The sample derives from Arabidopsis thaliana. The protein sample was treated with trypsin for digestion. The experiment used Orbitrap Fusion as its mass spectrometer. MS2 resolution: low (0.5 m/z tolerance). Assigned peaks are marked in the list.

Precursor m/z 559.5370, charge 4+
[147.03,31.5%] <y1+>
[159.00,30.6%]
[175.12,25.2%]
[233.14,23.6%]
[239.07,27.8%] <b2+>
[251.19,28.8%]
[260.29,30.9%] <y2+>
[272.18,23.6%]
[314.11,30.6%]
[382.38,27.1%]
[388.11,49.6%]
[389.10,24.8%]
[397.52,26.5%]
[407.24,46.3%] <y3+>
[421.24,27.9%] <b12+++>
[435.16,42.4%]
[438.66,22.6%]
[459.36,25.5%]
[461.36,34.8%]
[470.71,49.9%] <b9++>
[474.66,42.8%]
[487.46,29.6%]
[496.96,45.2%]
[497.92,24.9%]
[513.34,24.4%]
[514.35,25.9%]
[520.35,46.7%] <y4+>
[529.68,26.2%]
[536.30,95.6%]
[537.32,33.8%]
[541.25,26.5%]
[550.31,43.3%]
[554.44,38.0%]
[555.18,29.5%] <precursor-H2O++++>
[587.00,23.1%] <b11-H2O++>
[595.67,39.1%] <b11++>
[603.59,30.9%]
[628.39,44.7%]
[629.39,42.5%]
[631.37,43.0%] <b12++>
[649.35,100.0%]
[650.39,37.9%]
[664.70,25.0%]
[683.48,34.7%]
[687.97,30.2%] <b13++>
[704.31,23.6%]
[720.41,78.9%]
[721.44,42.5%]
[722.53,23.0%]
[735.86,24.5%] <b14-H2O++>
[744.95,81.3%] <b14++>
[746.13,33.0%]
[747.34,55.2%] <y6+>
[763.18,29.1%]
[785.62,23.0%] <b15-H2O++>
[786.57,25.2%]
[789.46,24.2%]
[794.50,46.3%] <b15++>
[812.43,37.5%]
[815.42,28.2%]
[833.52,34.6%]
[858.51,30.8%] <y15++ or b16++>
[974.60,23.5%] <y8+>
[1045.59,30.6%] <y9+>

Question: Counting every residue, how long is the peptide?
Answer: The peptide is 20 residues long.

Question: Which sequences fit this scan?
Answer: HTHSGGTM[+15.9949]DLHALNVQIFIK (99%)

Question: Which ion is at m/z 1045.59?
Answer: The peak at m/z 1045.59 is y9+: the last 9 residues (ALNVQIFIK), charge 1+.

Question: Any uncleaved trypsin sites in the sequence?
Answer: None were missed.